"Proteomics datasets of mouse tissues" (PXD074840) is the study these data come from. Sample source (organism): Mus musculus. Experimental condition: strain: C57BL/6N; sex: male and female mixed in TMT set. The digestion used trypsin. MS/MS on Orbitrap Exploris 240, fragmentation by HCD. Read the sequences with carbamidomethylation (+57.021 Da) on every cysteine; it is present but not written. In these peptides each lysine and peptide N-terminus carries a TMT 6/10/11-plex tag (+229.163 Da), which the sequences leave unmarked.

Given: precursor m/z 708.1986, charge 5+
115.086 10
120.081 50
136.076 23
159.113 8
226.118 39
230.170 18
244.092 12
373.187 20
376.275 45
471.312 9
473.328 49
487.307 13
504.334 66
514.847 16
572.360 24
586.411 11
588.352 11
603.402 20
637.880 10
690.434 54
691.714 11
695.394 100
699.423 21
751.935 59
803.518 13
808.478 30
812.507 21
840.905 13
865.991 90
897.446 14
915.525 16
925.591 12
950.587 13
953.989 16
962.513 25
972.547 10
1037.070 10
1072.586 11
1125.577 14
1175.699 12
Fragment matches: 120.081 = imm. F, 226.118 = internal PQ, 230.170 = whole tag, 244.092 = internal NE, 373.187 = internal PQF, 376.275 = y1, 471.312 = b3, 487.307 = y2-NH3, 504.334 = y2, 514.847 = b6++, 572.360 = b7++, 588.352 = y8++, 603.402 = y3, 637.880 = b8++, 690.434 = y4, 695.394 = b9++, 751.935 = b10++, 803.518 = y5, 808.478 = b11++, 865.991 = b12++, 915.525 = b13++, 950.587 = y6, 972.547 = b14++, 1037.070 = b15++, 1072.586 = b16++, 1175.699 = y8
Candidates, best first:
- AGLSLKDMDLIDVNEAFAPQFLSVQK [0.99]
Mods: only the fixed ones | Formula: C152[13C]12H265N34[15N]3O46S | Precursor error: -0.1 ppm | Explained intensity: 76% | Cleavages seen: 19 of 25 | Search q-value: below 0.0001 | Organism: Mus musculus | Precursor neutral mass: 3535.957 Da | Order taken from the database: A1-L3, S4-K6, F17-A18, P19-Q20